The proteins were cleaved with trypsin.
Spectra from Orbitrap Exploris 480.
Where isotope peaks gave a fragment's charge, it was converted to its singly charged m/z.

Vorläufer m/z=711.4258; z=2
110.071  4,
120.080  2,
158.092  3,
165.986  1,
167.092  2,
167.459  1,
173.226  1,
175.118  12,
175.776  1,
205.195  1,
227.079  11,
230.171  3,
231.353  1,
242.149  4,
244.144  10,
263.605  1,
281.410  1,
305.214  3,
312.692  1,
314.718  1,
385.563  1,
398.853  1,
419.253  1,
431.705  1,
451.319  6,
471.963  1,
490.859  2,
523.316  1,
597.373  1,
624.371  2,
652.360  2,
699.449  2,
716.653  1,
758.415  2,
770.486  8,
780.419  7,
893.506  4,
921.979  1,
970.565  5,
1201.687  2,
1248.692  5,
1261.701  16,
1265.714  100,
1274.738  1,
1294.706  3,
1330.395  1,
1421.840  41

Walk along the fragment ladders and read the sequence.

At charge 2+, a precursor m/z of 711.4258 gives a neutral mass of 1420.837 Da.

y ions read from the C-terminal end; the starting point is water plus a proton (19.018):
y1 175.118: +156.100 = R
y(n) 699.449: +524.331 = an open gap
y(n) 770.486: +71.037 = A
y(n) 970.565: +200.079 = a gap consistent with A + E
Last y -> MH+ (whole peptide): 451.28 = F with the terminal +304.21

b series read N-terminus first; origin at a proton (1.007):
b2 523.316: +522.309 = a gap consistent with A + F, after taking off the terminal +304.21
b3 652.360: +129.044 = E
b(n) 780.419: +128.059 = a gap consistent with Q, or A + G
b(n) 893.506: +113.087 = L/I

Across the two ladders, b 523.316 to the complement of y 970.565: 71.03 = A
Across the two ladders, b 780.419 to the complement of y 699.449: 57.02 = G
Across the two ladders, b 893.506 to the complement of y 175.118: 354.23 = an open gap

Combined: [+304.2071]-FAEAGL[354.23 Da]R. These steps give only the mass of each gap. L = Leu or Ile.

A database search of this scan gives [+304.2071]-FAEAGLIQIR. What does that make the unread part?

354.23: IQI, 354.227 by calculation
The peptide's calculated mass is 1420.836 Da.

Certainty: firm
Ion assignments:
175.12	y1
699.45	y6
770.49	y7
970.57	y9
523.32	b2
652.36	b3
780.42	b5
893.51	b6
158.09	y1-17
624.37	a3
1421.84	precursor
120.08	immonium F
305.21	cleaved tag